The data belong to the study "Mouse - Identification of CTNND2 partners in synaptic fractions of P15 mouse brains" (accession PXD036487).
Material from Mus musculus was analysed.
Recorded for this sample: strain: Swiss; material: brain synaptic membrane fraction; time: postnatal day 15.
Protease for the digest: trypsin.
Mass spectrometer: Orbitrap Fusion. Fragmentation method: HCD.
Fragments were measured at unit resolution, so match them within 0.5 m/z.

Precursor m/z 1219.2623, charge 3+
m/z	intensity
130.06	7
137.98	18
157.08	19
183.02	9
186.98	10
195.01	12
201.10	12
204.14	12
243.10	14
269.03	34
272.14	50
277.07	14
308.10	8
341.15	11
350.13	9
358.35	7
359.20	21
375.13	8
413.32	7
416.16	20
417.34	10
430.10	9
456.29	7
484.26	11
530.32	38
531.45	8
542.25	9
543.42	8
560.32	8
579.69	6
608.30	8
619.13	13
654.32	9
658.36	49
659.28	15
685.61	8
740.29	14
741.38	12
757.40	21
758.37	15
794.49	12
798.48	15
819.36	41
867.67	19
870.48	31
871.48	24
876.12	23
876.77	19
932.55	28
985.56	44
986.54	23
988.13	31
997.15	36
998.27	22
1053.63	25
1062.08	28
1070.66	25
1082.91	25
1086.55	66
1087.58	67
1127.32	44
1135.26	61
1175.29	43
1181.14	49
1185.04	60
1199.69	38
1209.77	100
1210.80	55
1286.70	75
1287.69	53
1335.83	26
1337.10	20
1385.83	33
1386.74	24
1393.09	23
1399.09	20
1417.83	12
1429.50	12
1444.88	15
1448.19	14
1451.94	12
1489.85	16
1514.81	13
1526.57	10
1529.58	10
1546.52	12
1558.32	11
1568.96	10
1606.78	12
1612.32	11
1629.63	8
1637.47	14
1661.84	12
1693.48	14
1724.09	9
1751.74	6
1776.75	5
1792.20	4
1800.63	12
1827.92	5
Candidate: EGLRECQNQIPGNPCILEFEVSITDLVQNGSPR
ID confidence: secure
Mods: none; Chemical formula: C155H251N45O53S2; Precursor mass error: -3.3 ppm; Matched intensity: 32%; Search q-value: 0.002; Source protein: Protocadherin 1 (Pcdh1, Q8CFX3); Location: 96-128; Organism: Mus musculus; Neutral mass: 3654.765 Da; Residues whose order the peaks leave open: E1-G2, L3-R4, E5-E18, S31-R33
Peaks accounted for: [(157.08, "y1-H2O"), (186.98, "b2"), (272.14, "y2 or a3"), (359.20, "y3"), (416.16, "y4"), (456.29, "b4"), (530.32, "y5"), (531.45, "y5+i"), (658.36, "y6"), (659.28, "y6+i"), (757.40, "y7"), (798.48, "b7-H2O"), (870.48, "y8"), (985.56, "y9"), (986.54, "y9+i"), (1086.55, "y10"), (1199.69, "y11"), (1286.70, "y12"), (1287.69, "y12+i"), (1385.83, "y13"), (1386.74, "y13+i"), (1514.81, "y14"), (1661.84, "y15")]